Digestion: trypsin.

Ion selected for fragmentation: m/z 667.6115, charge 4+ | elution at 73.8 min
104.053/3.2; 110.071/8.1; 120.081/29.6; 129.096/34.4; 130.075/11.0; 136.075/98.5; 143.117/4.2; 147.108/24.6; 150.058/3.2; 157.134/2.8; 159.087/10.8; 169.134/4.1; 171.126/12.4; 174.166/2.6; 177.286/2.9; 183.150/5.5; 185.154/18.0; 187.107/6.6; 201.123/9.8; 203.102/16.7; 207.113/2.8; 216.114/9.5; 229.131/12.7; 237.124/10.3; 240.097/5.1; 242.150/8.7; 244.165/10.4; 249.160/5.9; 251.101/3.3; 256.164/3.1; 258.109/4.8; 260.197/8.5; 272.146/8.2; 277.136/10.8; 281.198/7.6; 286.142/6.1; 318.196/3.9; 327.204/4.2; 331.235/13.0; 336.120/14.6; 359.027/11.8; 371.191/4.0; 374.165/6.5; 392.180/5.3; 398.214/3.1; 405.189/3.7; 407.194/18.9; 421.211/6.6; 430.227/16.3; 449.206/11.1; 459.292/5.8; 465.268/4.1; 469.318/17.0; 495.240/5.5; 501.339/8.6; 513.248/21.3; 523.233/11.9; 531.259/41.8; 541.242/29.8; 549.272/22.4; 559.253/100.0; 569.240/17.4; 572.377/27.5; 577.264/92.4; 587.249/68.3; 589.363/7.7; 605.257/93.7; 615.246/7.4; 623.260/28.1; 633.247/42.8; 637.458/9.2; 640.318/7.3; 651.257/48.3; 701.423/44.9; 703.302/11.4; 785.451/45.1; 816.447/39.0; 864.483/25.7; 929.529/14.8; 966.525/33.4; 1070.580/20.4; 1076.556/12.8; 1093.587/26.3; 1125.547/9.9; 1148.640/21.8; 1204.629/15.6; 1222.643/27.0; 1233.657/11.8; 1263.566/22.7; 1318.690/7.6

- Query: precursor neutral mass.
  (m/z − 1.00728) × 4 = 2666.417 Da.

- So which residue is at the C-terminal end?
  Residue: lysine (K).

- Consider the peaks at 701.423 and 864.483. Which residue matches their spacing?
  The distance between the peaks is 163.060, which fits the residue mass of tyrosine (Y), 163.063.

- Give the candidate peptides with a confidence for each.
  1. KVAGITTNIGDYLVEGATYEAAVALK (0.99)

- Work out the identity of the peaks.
  m/z 260.197: y2
m/z 331.235: y3
m/z 501.339: y5
m/z 572.377: y6
m/z 701.423: y7
m/z 864.483: y8
m/z 1093.587: y11
m/z 1222.643: y12
m/z 469.318: b5
m/z 785.451: b8
m/z 1070.580: b11
m/z 1233.657: b12
m/z 816.447: b16²⁺
m/z 1204.629: b24²⁺
m/z 1076.556: y11-NH3
m/z 281.198: b3-H2O
m/z 327.204: b7-H2O²⁺
m/z 240.097: int EGA-H2O
m/z 242.150: int AGI
m/z 258.109: int EGA
m/z 286.142: int IGD
m/z 336.120: int GDY
m/z 371.191: int EAAV
m/z 392.180: int DYL
m/z 449.206: int IGDY
m/z 136.075: imm(Y)

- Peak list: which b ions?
  b5, b8, b11, b12, b16 and b24.

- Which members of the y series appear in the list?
  y2, y3, y5, y6, y7, y8, y11 and y12.